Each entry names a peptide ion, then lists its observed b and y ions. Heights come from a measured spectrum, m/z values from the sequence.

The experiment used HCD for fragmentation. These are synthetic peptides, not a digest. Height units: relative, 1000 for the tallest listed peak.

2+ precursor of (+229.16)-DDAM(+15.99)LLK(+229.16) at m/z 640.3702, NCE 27
- 345.197 350 = b1
- 376.276 630 = y1
- 460.224 1000 = b2
- 489.360 340 = y2
- 531.261 300 = b3
- 602.444 230 = y3
- 678.297 120 = b4
- 749.479 30 = y4
- 791.381 110 = b5
- 820.516 110 = y5
- 904.465 100 = b6
- 935.543 50 = y6

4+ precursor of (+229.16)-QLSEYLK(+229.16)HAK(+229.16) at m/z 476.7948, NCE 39
- 292.690 400 = y3++
- 314.548 70 = y4+++
- 352.243 40 = y5+++
- 358.229 460 = b1
- 376.276 610 = y1
- 406.597 100 = y6+++
- 447.313 890 = y2
- 471.313 1000 = b2
- 486.622 30 = b8+++
- 510.301 30 = b9+++
- 516.317 50 = y9+++
- 527.860 360 = y5++
- 558.345 220 = b3
- 584.372 430 = y3
- 609.392 220 = y6++
- 660.900 520 = b7++
- 673.913 80 = y7++
- 687.387 640 = b4
- 717.429 100 = y8++
- 773.971 60 = y9++
- 850.451 230 = b5
- 963.535 60 = b6

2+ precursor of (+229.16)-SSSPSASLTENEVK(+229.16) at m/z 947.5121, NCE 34
- 317.202 340 = b1
- 376.276 1000 = y1
- 404.234 410 = b2
- 475.344 520 = y2
- 491.266 840 = b3
- 604.387 180 = y3
- 675.351 220 = b5
- 702.383 60 = y11++
- 718.430 400 = y4
- 745.899 10 = y12++
- 746.388 260 = b6
- 833.420 260 = b7
- 847.472 180 = y5
- 946.504 220 = b8
- 1047.552 100 = b9
- 1061.604 110 = y7
- 1148.636 180 = y8
- 1176.595 100 = b10
- 1219.673 60 = y9
- 1290.637 60 = b11
- 1306.705 40 = y10
- 1403.758 200 = y11
- 1419.680 110 = b12
- 1518.749 60 = b13
- 1577.822 40 = y13